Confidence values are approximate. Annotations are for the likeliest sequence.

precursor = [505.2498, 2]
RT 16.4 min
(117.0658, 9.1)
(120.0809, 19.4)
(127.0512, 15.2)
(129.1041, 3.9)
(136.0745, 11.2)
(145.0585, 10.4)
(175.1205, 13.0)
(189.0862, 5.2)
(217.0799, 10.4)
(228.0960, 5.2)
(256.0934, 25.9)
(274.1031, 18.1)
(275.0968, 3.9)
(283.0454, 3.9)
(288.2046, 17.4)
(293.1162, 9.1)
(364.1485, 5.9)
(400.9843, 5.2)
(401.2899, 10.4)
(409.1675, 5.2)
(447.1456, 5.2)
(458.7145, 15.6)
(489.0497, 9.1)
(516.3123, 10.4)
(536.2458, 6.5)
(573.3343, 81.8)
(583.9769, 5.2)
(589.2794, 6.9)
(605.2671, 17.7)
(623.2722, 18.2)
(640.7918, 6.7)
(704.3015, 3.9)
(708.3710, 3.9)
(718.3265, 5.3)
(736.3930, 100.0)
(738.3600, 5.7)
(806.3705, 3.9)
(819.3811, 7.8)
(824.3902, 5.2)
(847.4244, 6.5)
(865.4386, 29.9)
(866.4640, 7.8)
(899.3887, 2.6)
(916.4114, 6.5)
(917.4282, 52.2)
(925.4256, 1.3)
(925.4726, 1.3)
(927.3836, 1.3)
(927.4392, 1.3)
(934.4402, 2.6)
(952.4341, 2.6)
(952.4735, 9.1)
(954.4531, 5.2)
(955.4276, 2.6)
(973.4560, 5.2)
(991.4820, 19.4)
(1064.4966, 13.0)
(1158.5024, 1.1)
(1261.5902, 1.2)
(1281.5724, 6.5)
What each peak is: 175.1205: y1 +R, 288.2046: y2 +I, 401.2899: y3 +L, 516.3123: y4 +D, 573.3343: y5 +G, 736.3930: y6 +Y, 865.4386: y7 +E, 952.4735: y8 +S, 145.0585: b2 +GS, 274.1031: b3 +E, 847.4244: y7-H2O, 127.0512: b2-H2O, 256.0934: b3-H2O, 704.3015: b7-H2O, 117.0658: a2, 189.0862: int(SE-CO), 217.0799: int(SE), 136.0745: immonium Y
Likeliest peptide: GSEYGDLIR, confident
Modified residues: none
Elemental formula: C43H68N12O16
Calculated monoisotopic mass: 1008.4876 Da
Intensity explained: 55%
Order not fixed by the main ion series: none
Another precursor seems to contribute: SREYSLSEFPTENHYR [z=4] - 536.2458: b4, 589.2794: y4, 718.3265: y5, 952.4341: b8

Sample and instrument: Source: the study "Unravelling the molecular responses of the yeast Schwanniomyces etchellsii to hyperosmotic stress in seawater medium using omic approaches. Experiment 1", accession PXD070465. The sample: organism: Schwanniomyces etchellsii; strain: CECT 11406; material: yeast cells. The digesting enzyme was trypsin. Spectrometer: TripleTOF 6600+.